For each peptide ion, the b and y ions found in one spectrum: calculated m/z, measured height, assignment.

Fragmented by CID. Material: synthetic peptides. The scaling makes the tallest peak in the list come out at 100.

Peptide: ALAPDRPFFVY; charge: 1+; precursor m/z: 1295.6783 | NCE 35
624.346 17 b6
672.339 5 y5
828.440 100 y6
868.468 3 b8
943.467 1 y7
1015.536 13 b9
1040.520 14 y8
1111.557 8 y9
1114.604 36 b10
1224.641 2 y10

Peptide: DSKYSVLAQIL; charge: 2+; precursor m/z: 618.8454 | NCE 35
245.186 10 y2
331.161 5 b3
373.245 13 y3
397.208 1 b7 2+
432.727 4 b8 2+
444.282 14 y4
494.225 4 b4
496.756 34 b9 2+
517.816 6 y9 2+
553.298 100 b10 2+
557.366 20 y5
561.332 6 y10 2+
581.257 19 b5
656.434 5 y6
680.325 25 b6
743.466 6 y7
793.409 28 b7
864.446 37 b8
906.529 7 y8
992.505 55 b9
1034.625 2 y9
1105.589 6 b10

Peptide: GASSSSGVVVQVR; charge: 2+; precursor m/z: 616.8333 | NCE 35
175.119 2 y1
216.098 3 b3
274.187 16 y2
303.130 5 b4
390.162 7 b5
402.246 65 y3
465.772 1 y9 2+
477.194 8 b6
501.314 70 y4
509.288 4 y10 2+
534.215 9 b7
552.804 18 y11 2+
588.323 3 y12 2+
600.383 100 y5
633.284 18 b8
699.451 21 y6
732.352 30 b9
756.473 53 y7
831.421 30 b10
843.505 50 y8
930.537 33 y9
959.479 14 b11
1017.569 6 y10
1058.548 14 b12
1104.601 1 y11

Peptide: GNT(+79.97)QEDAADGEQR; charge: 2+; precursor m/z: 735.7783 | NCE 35
303.178 27 y2
353.086 6 b3
432.220 7 y3
481.144 14 b4
489.242 83 y4
495.710 11 y9 2+
559.739 5 y10 2+
604.269 100 y5
610.187 33 b5
650.246 2 y11 2+
675.306 90 y6
707.268 4 y12 2+
725.214 17 b6
746.343 52 y7
796.251 21 b7
861.370 79 y8
867.288 18 b8
982.315 25 b9
990.412 58 y9
1039.336 1 b10
1118.471 16 y10
1168.379 6 b11
1296.438 5 b12

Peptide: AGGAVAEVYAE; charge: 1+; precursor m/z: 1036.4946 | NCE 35
356.193 2 b5
382.161 2 y3
427.230 3 b6
481.229 1 y4
556.273 15 b7
610.272 8 y5
655.341 50 b8
681.309 6 y6
780.377 2 y7
818.404 73 b9
889.441 100 b10
908.436 2 y9

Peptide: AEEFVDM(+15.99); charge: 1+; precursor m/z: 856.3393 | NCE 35
281.080 7 y2
330.130 13 b3
380.149 22 y3
477.198 27 b4
527.217 31 y4
576.266 100 b5
656.260 28 y5
691.293 73 b6
785.302 8 y6